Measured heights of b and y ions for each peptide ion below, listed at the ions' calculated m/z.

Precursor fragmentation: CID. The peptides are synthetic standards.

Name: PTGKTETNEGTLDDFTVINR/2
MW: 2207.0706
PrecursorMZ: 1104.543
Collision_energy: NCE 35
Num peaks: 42
384.224 146 b(4)
402.246 158 y(3)
485.272 24 b(5)
501.314 122 y(4)
558.762 12 b(11)²⁺
597.312 12 y(10)²⁺
602.362 85 y(5)
614.314 97 b(6)
615.304 37 b(12)²⁺
625.822 12 y(11)²⁺
690.344 24 y(12)²⁺
715.362 85 b(7)
730.331 24 b(14)²⁺
747.365 12 y(13)²⁺
749.430 999 y(6)
829.405 195 b(8)
862.410 97 y(15)²⁺
864.457 840 y(7)
912.934 49 y(16)²⁺
958.448 426 b(9)
976.982 244 y(17)²⁺
979.484 414 y(8)
1005.492 317 y(18)²⁺
1015.469 85 b(10)
1017.487 85 b(19)²⁺
1056.016 219 y(19)²⁺
1092.568 244 y(9)
1116.517 37 b(11)
1193.616 171 y(10)
1229.601 122 b(12)
1250.638 731 y(11)
1344.628 573 b(13)
1379.680 183 y(12)
1459.655 463 b(14)
1493.723 317 y(13)
1594.771 439 y(14)
1606.723 61 b(15)
1707.771 73 b(16)
1723.813 134 y(15)
1806.839 268 b(17)
1824.861 244 y(16)
1919.923 61 b(18)

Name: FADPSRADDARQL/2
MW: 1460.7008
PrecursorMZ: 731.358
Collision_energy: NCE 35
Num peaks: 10
487.299 440 y(4)
488.212 80 b(9)²⁺
564.791 999 y(10)²⁺
602.326 150 y(5)
622.305 20 y(11)²⁺
665.810 40 b(12)²⁺
674.326 70 b(6)
788.390 20 y(7)
860.390 80 b(8)
975.417 380 b(9)

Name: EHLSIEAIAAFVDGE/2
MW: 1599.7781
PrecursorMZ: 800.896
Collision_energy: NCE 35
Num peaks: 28
320.109 130 y(3)
380.193 10 b(3)
419.177 200 y(4)
447.240 20 b(8)²⁺
467.225 10 b(4)
482.759 50 b(9)²⁺
518.277 100 b(10)²⁺
566.246 500 y(5)
580.309 40 b(5)
591.811 170 b(11)²⁺
637.283 270 y(6)
641.346 70 b(12)²⁺
698.859 100 b(13)²⁺
708.320 669 y(7)
709.352 250 b(6)
727.370 150 b(14)²⁺
736.375 20 y(14)²⁺
780.389 190 b(7)
821.404 90 y(8)
892.441 80 y(9)
893.473 999 b(8)
964.510 529 b(9)
1021.484 70 y(10)
1035.547 869 b(10)
1134.568 20 y(11)
1182.615 549 b(11)
1281.684 260 b(12)
1396.711 20 b(13)

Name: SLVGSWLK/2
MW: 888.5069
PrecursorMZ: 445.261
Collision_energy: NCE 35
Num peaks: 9
147.113 10 y(1)
201.123 350 b(2)
300.192 140 b(3)
345.203 90 y(6)²⁺
357.213 10 b(4)
533.308 30 y(4)
590.330 430 y(5)
689.398 999 y(6)
743.409 20 b(7)

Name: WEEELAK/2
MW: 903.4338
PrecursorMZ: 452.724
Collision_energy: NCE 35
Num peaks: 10
147.113 70 y(1)
218.150 120 y(2)
316.129 350 b(2)
331.234 70 y(3)
460.277 60 y(4)
574.214 30 b(4)
589.319 999 y(5)
687.298 20 b(5)
718.362 350 y(6)
758.336 50 b(6)

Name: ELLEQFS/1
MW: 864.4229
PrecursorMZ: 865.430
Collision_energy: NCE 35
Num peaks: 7
356.218 30 b(3)
381.177 60 y(3)
485.261 40 b(4)
510.219 50 y(4)
613.319 280 b(5)
623.304 70 y(5)
760.388 999 b(6)

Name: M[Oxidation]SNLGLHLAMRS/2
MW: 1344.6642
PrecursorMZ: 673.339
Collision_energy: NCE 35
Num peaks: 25
235.075 143 b(2)
262.151 114 y(2)
349.118 171 b(3)
357.689 86 y(6)²⁺
393.191 257 y(3)
442.742 114 y(8)²⁺
462.202 200 b(4)
464.229 714 y(4)
499.284 257 y(9)²⁺
519.223 57 b(5)
556.306 342 y(10)²⁺
577.313 657 y(5)
599.822 114 y(11)²⁺
620.818 999 b(11)²⁺
632.307 400 b(6)
714.372 999 y(6)
769.366 285 b(7)
827.456 285 y(7)
882.450 457 b(8)
884.477 999 y(8)
953.487 228 b(9)
997.561 371 y(9)
1084.528 143 b(10)
1111.604 114 y(10)
1198.636 57 y(11)

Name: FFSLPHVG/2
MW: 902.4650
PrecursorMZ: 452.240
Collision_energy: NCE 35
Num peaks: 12
295.144 430 b(2)
312.167 10 y(3)
365.190 10 b(6)²⁺
378.706 20 y(7)²⁺
382.176 50 b(3)
409.219 180 y(4)
414.724 30 b(7)²⁺
495.260 20 b(4)
522.303 60 y(5)
592.313 20 b(5)
609.336 999 y(6)
756.404 30 y(7)

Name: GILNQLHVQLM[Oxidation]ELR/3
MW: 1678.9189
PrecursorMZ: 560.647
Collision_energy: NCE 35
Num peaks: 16
171.113 20 b(2)
284.197 30 b(3)
288.203 10 y(2)
403.215 10 y(6)²⁺
452.750 20 y(7)²⁺
502.288 20 b(9)²⁺
521.279 100 y(8)²⁺
526.298 40 b(5)
577.821 180 y(9)²⁺
632.348 10 b(11)²⁺
639.382 10 b(6)
641.850 80 y(10)²⁺
677.365 30 y(5)
696.869 20 b(12)²⁺
698.872 519 y(11)²⁺
755.414 999 y(12)²⁺

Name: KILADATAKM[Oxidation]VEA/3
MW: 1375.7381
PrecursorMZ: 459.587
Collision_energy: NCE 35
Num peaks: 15
219.098 30 y(2)
306.689 10 b(6)²⁺
332.670 20 y(6)²⁺
357.213 70 b(7)²⁺
383.194 70 y(7)²⁺
392.732 70 b(8)²⁺
426.307 20 b(4)
530.297 30 b(10)²⁺
541.334 20 b(5)
579.831 589 b(11)²⁺
593.296 50 y(5)
612.372 50 b(6)
644.352 999 b(12)²⁺
664.333 40 y(6)
713.419 30 b(7)